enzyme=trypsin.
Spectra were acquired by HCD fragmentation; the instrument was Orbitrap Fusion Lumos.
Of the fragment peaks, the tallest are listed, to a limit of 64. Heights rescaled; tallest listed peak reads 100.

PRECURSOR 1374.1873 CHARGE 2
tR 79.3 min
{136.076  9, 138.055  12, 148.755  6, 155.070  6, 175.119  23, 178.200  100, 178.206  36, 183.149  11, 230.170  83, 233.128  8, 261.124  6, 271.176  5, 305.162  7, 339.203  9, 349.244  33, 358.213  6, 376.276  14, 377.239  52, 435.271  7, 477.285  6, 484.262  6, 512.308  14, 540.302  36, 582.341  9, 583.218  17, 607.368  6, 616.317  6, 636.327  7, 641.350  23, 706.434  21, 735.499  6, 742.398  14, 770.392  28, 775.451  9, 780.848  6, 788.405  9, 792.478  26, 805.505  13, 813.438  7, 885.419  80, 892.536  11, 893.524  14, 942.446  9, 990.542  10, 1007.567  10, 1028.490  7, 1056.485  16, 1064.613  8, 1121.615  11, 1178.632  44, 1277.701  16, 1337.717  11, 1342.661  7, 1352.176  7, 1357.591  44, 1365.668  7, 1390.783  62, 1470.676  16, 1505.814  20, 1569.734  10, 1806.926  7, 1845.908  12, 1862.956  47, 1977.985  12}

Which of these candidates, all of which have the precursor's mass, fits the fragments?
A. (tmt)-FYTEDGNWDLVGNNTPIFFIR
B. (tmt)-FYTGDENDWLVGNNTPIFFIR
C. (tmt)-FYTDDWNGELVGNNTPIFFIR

A, peptide (tmt)-FYTEDGNWDLVGNNTPIFFIR. The counts of b and y ions that match are 23 for A, 18 for B and 16 for C.

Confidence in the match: 99%
Fragment annotation:
- 230.170: whole tag
- 885.419: b5
- 1390.783: y12
- 377.239: b1
- 1862.956: y16
- 1178.632: y10
- 1357.591: b9
- 540.302: b2
- 349.244: a1
- 770.392: b4
- 792.478: y6
- 175.119: y1
- 641.350: b3
- 1505.814: y13
- 1056.485: b7
- 1277.701: y11
- 1470.676: b10
- 512.308: a2
- 742.398: a4
- 893.524: y7
- 1977.985: y17
- 1121.615: y9
- 990.542: y8-NH3
- 1007.567: y8
- 1569.734: b11
- 942.446: b6
- 582.341: y4
- 775.451: y6-NH3
- 136.076: imm. Y
- 1365.668: precursor-NH3^2
- 1028.490: a7
- 435.271: y3
- 358.213: PIF internal
- 271.176: y2-NH3